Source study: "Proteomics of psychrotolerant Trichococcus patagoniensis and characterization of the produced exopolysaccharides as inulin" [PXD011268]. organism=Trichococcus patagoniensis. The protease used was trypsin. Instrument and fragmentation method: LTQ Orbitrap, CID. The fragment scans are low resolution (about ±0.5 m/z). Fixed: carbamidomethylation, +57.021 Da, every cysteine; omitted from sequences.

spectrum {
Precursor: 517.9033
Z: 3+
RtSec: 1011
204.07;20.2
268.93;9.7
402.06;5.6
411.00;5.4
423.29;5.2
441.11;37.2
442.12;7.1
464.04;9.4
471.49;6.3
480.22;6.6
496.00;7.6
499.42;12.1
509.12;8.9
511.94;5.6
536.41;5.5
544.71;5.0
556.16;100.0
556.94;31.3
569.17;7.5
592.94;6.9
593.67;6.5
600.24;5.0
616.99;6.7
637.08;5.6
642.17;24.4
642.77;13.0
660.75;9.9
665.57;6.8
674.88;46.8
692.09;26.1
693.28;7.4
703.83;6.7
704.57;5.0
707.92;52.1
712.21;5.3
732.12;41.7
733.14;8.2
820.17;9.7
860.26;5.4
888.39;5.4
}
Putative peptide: HMGDAGYKVEMEGK
Certainty: very strong, 99%
Modifications: none
Chemical formula: C65H102N18O22S2
Monoisotopic mass: 1550.6857 Da
Mass error: +1.5 ppm
Cleavages seen: 9 of 13
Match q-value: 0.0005
Protein match: Chaperone protein DnaK (dnaK, A0A2T5ILN3)
Location: 70-83
Taxon: Trichococcus patagoniensis
Measured neutral mass: 1550.688 Da
Order not shown by the fragments: G3-D4, A5-G6, M11-E12, G13-K14
Annotated peaks: 204.07 = y(2); 268.93 = b(2); 441.11 = b(4); 442.12 = b(4) iso1; 464.04 = y(4); 480.22 = b(9)(2+); 544.71 = b(10)(2+); 556.16 = y(10)(2+); 569.17 = b(6); 592.94 = y(5); 642.17 = y(12)(2+); 674.88 = b(12)(2+); 692.09 = y(6); 693.28 = y(6) iso1; 707.92 = y(13)(2+); 732.12 = b(7); 733.14 = b(7) iso1; 820.17 = y(7); 860.26 = b(8)